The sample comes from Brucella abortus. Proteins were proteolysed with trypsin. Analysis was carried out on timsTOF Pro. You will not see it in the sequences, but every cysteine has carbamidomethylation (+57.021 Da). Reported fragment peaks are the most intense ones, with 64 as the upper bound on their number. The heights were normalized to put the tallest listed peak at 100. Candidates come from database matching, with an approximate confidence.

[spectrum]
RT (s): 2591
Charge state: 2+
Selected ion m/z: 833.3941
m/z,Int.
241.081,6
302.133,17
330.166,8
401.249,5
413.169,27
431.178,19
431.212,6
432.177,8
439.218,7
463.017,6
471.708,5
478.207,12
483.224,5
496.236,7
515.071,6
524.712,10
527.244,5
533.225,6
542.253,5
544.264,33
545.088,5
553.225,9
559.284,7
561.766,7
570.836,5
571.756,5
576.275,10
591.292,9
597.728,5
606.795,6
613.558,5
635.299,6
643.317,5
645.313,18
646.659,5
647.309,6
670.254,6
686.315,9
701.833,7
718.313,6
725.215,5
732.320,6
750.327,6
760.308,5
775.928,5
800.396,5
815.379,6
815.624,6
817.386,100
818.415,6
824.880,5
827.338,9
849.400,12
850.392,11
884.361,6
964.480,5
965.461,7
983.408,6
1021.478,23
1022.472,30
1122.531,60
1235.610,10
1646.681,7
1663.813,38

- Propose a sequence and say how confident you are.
  1. DVSEITGFPEIMDGR, near certain, 99%

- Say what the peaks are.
  - 302.13: b3
- 330.17: internal SEI
- 413.17: b4-H2O
- 431.18: b4
- 431.21: internal SEIT
- 478.21: y4
- 544.26: b5
- 561.77: y10++
- 591.29: y5
- 645.31: b6
- 817.39: y7
- 824.88: prec-NH3++
- 849.40: b8
- 1021.48: y9
- 1022.47: y9 isotope
- 1122.53: y10
- 1235.61: y11

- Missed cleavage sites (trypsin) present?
  Missed sites: 0.

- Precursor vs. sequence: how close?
  The m/z should be 833.3931 in theory, so the error is +1.2 ppm.

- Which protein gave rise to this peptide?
  Bifunctional purine biosynthesis protein PurH (purH, Q57B71), residues 62 to 76.